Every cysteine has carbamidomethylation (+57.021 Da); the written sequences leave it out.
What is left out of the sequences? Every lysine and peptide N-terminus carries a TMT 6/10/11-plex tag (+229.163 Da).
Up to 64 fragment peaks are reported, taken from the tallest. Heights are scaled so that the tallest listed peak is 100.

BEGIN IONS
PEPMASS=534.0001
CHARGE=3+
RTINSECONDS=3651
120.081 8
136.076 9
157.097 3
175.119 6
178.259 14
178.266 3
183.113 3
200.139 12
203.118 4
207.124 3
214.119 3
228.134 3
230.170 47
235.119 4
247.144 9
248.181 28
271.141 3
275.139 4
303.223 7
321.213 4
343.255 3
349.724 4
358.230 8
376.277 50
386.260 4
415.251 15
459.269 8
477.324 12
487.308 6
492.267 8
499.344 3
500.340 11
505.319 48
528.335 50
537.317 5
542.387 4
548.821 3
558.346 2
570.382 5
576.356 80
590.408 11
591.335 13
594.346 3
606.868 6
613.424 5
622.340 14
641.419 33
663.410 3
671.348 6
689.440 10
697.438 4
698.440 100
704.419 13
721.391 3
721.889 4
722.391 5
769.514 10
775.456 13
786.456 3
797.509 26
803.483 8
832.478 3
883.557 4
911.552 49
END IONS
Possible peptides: {"QGLLGVNIAEK": "99%"}
Formula: C66[13C]8H128N16[15N]2O20 | Precursor error: +1.5 ppm | Intensity explained: 69% | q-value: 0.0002 | Protein: Long-chain specific acyl-CoA dehydrogenase, mitochondrial (Acadl, A0A061IJV6) | Protein's organism: Cricetulus griseus | Observed mass: 1598.978 Da | Order taken from the database: none
Fragment matches: 698.44 (b5+), 576.36 (y3+), 528.34 (b3+), 376.28 (y1+), 911.55 (b7+), 505.32 (y2+), 230.17 (intact tag), 641.42 (b4+), 797.51 (b6+), 415.25 (b2+), 200.14 (int(NI-CO)), 500.34 (a3+), 769.51 (a6+), 689.44 (y4+), 803.48 (y5+), 358.23 (b1+), 487.31 (y2-H2O+), 613.42 (a4+), 883.56 (a7+), 271.14 (int(GVN)), 157.10 (int(GV)), 214.12 (int(VN)), 228.13 (int(NI)), 786.46 (y5-NH3+), 558.35 (y3-H2O+)

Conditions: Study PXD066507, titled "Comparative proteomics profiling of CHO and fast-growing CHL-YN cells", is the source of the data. The origin of the sample is Cricetulus griseus. The study compares the proteomes of antibody-producing Chinese hamster lung (CHL-YN) cells, antibody-producing CHO-K1 cells and Chinese hamster lung tissue. The aim is to find which features of the fast-growing CHL-YN host come from the tissue and which are unique to the cell line. Biological triplicates of each group were TMT10plex-labelled, pooled and fractionated into 24 fractions, so each run holds all groups. Sample conditions: tmt channels: CHO-K1-IgG cells, CHL-YN-IgG cells, lung tissue (triplicates); fraction: 24. Peptides were produced with trypsin as the protease. MS instrument: Orbitrap Fusion Lumos | fragmentation: HCD.